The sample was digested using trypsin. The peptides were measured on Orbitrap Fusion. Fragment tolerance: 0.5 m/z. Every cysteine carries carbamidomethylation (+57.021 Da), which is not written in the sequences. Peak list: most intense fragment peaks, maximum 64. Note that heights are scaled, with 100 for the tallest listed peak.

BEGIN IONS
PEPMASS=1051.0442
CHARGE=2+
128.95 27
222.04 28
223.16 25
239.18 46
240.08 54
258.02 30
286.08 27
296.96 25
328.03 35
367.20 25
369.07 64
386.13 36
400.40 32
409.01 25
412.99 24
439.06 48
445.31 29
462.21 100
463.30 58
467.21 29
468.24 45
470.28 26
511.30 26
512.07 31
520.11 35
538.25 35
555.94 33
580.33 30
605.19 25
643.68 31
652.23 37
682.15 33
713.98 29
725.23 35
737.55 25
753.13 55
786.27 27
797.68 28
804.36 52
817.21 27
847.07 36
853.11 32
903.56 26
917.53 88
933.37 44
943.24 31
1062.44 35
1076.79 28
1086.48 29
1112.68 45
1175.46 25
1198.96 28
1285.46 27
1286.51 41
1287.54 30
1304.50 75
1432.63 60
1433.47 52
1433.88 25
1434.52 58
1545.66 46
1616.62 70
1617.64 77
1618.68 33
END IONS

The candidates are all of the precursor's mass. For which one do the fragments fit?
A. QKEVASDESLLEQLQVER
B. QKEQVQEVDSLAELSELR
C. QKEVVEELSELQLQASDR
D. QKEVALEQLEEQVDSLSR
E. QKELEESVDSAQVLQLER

D, i.e. QKEVALEQLEEQVDSLSR. Matched b and y ion counts: 6 for A, 2 for B, 3 for C, 12 for D and 3 for E.

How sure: very high, 99%
Interpreted peaks: 239.18 -> b2-H2O+, 240.08 -> b2-NH3+, 369.07 -> b3-NH3+, 386.13 -> b3+, 462.21 -> y4+, 467.21 -> b4-H2O+, 468.24 -> b4-NH3+, 538.25 -> b5-H2O+, 652.23 -> y11++ or b6-NH3+, 786.27 -> y7-H2O+, 804.36 -> y7+, 933.37 -> y8+, 1062.44 -> y9+, 1175.46 -> y10+, 1432.63 -> y12+, 1433.47 -> y12+ iso1, 1545.66 -> y13+, 1616.62 -> y14+, 1617.64 -> y14+ iso1